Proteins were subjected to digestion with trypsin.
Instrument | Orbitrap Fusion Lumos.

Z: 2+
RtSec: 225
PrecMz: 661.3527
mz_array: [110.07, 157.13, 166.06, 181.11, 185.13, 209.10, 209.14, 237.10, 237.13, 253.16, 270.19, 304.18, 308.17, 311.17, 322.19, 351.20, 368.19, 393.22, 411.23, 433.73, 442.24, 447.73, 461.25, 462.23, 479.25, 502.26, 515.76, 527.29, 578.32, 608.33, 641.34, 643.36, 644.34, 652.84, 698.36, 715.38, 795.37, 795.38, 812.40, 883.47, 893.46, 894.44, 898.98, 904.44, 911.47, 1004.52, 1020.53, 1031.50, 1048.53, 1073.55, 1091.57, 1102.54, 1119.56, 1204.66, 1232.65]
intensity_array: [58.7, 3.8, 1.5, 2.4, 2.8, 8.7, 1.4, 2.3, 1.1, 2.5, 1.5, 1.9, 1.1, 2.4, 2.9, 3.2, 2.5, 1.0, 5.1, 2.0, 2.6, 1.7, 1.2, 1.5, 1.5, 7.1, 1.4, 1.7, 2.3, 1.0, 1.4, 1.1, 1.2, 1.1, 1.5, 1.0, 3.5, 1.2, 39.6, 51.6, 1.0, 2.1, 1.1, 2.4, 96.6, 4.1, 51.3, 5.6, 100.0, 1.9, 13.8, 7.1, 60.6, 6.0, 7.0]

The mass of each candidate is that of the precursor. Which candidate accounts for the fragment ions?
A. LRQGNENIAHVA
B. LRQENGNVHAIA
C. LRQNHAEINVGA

The answer is LRQENGNVHAIA, option B. Number of matched b and y ions: 4 for A, 10 for B and 2 for C.

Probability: 99%
Matched peaks: 1048.53 b9, 911.47 b8, 1119.56 b10, 110.07 Imm-H, 883.47 a8, 1020.53 a9, 812.40 b7, 1091.57 a10, 209.10 internal-HA, 1102.54 b10-NH3, 1232.65 b11, 1204.66 a11, 1031.50 b9-NH3, 411.23 y4, 795.37 b7-NH3, 322.19 internal-HAI, 185.13 y2-H2O, 253.16 b2-NH3, 181.11 internal-HA-CO, 894.44 b8-NH3, 447.73 b8-NH3++, 527.29 b4, 270.19 b2, 698.36 b6, 641.34 b5, 515.76 b9-H2O++, 209.14 internal-VH-CO, 237.13 internal-VH, 308.17 internal-VHA, 652.84 precursor-NH3++, 893.46 b8-H2O